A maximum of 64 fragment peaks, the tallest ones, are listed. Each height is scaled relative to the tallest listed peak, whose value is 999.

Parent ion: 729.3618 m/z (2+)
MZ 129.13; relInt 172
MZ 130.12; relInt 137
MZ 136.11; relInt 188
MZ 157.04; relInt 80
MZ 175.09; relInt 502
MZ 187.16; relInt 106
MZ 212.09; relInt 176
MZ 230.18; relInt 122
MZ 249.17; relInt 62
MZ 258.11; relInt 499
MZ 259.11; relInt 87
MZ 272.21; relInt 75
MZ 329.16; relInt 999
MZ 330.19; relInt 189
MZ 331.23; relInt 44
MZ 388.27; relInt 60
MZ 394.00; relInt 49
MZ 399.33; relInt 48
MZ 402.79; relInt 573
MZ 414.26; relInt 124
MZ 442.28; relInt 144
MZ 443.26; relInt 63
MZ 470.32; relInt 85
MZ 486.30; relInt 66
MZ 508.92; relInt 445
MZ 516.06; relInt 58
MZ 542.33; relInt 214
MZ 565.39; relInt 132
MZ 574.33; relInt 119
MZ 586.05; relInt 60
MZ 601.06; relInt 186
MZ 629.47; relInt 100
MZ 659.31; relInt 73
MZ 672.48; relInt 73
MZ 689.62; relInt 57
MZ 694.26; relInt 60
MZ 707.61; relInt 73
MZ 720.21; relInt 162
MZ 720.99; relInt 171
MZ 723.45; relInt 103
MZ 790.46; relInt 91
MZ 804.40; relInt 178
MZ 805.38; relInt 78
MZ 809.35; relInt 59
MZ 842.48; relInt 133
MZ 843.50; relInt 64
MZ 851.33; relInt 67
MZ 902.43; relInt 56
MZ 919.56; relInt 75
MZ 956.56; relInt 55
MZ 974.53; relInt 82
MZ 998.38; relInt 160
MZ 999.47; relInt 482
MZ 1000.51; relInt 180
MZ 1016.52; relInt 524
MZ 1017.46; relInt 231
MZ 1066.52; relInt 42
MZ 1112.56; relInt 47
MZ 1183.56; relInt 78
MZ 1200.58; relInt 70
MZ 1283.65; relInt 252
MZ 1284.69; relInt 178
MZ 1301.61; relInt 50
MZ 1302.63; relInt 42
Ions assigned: y1 +R at 175.09, y4 +QRD at 574.33, y6 +TE at 804.40, y6 2+ at 402.79, y7 +D at 919.56, y8 +P at 1016.52, y8 2+ at 508.92, y9 2+ +I at 565.39, y10 +A at 1200.58, y10 2+ at 601.06, b2 +AW at 258.11, b3 +A at 329.16, b4 +I at 442.28, b11 at 1283.65, y1-H2O at 157.04, y2-H2O at 272.21, y7-NH3 at 902.43, y8-H2O at 998.38, y8-NH3 at 999.47, y9-NH3 at 1112.56, y10-NH3 at 1183.56, a2 at 230.18, a4 at 414.26, parent-H2O 2+ at 720.21, y6 isotope at 805.38, y8-NH3 isotope at 1000.51, y8 isotope at 1017.46, b11 isotope at 1284.69
Proposed peptides:
- AWAIPDTEQRDR, probability 99%
Monoisotopic mass: 1456.7059 Da; Precursor error: +2.2 ppm; Species: Homo sapiens; Residues the ladder does not order: A1-W2, T7-E8, Q9-D11

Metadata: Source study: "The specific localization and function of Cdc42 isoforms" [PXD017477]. Taxonomy: Homo sapiens. GFP-Trap pull-down from transfected HEK cell lysates, on-bead trypsin/LysC digestion, C18 StageTip desalting; nanoLC C18 50 cm, 100 min gradient, Orbitrap Fusion with HCD and ion-trap MS/MS; Sequest HT/Proteome Discoverer search results (.msf). The sample: strain: HEK; material: cell lysate; extract: GFP-Trap immunoprecipitation, on-bead trypsin/LysC digest; time: 2 days after transfection. The protease here was trypsin. Fragment spectra were generated by HCD and measured on Orbitrap Fusion. Fragment m/z values are accurate only to about 0.5.